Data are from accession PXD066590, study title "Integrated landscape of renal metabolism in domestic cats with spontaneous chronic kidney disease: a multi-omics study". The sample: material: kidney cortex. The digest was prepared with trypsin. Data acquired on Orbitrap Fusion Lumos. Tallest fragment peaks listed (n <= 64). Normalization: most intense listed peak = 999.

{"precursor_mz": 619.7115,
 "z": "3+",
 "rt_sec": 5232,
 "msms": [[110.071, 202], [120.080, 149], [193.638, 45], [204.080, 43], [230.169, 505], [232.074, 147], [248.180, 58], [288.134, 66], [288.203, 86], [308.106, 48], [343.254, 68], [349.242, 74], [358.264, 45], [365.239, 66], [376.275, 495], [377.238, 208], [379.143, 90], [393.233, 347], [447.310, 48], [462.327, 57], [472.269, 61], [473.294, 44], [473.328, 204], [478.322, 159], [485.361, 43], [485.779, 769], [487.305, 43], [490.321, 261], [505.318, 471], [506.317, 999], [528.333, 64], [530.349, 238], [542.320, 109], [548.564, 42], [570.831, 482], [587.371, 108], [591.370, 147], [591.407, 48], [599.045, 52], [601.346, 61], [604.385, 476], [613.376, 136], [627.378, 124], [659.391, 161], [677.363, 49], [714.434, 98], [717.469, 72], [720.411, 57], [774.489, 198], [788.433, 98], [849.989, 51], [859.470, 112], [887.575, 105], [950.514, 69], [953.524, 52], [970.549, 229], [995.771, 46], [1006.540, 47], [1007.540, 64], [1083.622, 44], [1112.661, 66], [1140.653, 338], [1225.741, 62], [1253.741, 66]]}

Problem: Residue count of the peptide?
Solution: A total of 13 residues.

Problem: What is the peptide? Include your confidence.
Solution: [TMT6plex]-RVLAEGDLGIVEK[TMT6plex]
ID confidence: 0.99
Other candidates: none

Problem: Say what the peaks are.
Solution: 376.275 is y1, 505.318 is y2, 604.385 is y3, 717.469 is y4, 774.489 is y5, 887.575 is y6, 193.638 is b1^2+, 970.549 is b7, 485.779 is b7^2+, 542.320 is b8^2+, 1140.653 is b9, 570.831 is b9^2+, 1253.741 is b10, 627.378 is b10^2+, 358.264 is y1-H2O, 487.305 is y2-H2O, 953.524 is b7-NH3, 1112.661 is a9, 1225.741 is a10, 230.169 is tag ion

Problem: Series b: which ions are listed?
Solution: b1, b7, b8, b9 and b10.

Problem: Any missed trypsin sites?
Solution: 1, after R1.